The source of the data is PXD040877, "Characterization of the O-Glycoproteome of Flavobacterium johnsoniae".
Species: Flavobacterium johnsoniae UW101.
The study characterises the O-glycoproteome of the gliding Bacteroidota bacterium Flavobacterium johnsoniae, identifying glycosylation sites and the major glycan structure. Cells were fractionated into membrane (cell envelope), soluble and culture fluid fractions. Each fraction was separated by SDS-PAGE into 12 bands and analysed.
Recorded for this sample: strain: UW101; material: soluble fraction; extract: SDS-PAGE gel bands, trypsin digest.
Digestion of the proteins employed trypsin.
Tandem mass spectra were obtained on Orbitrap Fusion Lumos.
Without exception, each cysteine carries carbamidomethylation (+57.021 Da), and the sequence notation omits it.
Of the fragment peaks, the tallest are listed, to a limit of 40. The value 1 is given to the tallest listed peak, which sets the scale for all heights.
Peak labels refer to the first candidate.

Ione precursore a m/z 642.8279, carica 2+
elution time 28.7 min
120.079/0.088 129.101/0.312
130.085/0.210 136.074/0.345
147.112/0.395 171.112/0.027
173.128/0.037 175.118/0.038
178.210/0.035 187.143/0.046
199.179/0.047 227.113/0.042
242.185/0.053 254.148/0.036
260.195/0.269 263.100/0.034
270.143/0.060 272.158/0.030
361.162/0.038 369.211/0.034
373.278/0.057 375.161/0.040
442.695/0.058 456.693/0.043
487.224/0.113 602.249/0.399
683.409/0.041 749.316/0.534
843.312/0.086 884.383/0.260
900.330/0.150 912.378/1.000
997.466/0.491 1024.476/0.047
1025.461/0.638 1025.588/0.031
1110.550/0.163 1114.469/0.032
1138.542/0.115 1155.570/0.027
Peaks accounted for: 147.112 [y1 +K]; 260.195 [y2 +I]; 373.278 [y3 +I]; 683.409 [y5 +FY]; 487.224 [b4]; 602.249 [b5 +D]; 749.316 [b6 +F]; 375.161 [b6^2+]; 912.378 [b7 +Y]; 456.693 [b7^2+]; 1025.461 [b8 +I]; 1138.542 [b9 +I]; 129.101 [y1-H2O]; 130.085 [y1-NH3]; 242.185 [y2-H2O]; 227.113 [b2-NH3]; 884.383 [a7]; 997.466 [a8]; 1110.550 [a9]; 263.100 [DF internal]; 120.079 [imm. F]; 136.074 [imm. Y]
Peptide call: SRQDDFYIIK, very high
Elemental formula: C58H89N15O18 | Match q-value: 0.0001 | Protein: ABC transporter related (Fjoh_4996, A5F9X7) | Precursor neutral mass: 1283.641 Da | Order not shown by the fragments: S1-D4